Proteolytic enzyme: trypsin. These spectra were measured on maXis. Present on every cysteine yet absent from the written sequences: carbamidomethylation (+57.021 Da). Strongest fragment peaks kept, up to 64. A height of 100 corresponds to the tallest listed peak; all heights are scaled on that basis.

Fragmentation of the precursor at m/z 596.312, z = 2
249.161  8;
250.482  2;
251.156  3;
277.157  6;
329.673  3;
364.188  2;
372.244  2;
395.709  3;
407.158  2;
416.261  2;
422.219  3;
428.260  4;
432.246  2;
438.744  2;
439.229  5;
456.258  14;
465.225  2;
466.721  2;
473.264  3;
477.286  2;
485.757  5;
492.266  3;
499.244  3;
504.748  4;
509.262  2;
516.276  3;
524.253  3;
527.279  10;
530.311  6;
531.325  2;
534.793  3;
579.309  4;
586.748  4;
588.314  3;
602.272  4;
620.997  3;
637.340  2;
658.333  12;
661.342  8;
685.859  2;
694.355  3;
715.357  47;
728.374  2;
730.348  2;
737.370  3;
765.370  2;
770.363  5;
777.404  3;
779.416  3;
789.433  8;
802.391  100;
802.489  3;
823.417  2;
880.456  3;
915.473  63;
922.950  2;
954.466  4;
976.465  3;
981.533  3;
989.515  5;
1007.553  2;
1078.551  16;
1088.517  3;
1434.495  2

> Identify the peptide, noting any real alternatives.
IYISGMAPRPS, probability 0.99

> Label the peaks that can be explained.
| m/z | ion |
|---|---|
| 249.161 | a2 |
| 277.157 | b2 |
| 329.673 | y6^2 |
| 364.188 | YIS internal |
| 439.229 | y4-17 |
| 456.258 | y4 |
| 516.276 | b5-18 |
| 534.793 | b10-18^2 |
| 658.333 | y6 |
| 715.357 | y7 |
| 802.391 | y8 |
| 915.473 | y9 |
| 989.515 | b9 |
| 1078.551 | y10 |

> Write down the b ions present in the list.
b2 and b9.

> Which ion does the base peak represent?
m/z 802.391 corresponds to y8, i.e. the last 8 residues (SGMAPRPS), charge 1+.

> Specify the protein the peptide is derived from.
Vitronectin (VTN, P04004), residues 354 to 364.

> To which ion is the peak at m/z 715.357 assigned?
Assignment for m/z 715.357: y7, i.e. the last 7 residues (GMAPRPS), charge 1+.